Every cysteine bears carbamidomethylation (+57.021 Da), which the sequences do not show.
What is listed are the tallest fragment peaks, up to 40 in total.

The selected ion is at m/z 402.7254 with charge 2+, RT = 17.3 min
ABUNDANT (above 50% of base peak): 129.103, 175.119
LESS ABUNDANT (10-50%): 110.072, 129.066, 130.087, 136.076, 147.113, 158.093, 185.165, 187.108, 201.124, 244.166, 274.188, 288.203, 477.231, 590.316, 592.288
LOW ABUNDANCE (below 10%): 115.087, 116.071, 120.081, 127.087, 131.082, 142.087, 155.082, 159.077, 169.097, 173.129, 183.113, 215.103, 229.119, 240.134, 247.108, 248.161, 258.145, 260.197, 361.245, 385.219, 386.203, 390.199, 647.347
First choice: ASINMLR, possible / KAGEMLR, unlikely
More than one peptide fits the precursor and some of the fragments.
Fragment ions, taking the likeliest candidate: a2 = 131.082, y1-NH3 = 158.093, b2 = 159.077, y1 = 175.119, a3 = 244.166, y2 = 288.203, b4 = 386.203

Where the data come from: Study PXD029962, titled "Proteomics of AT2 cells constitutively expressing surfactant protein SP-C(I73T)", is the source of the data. Species sampled: Mus musculus. Proteins were subjected to digestion with trypsin. The fragmentation method was HCD, and the measurements were made on Q Exactive HF.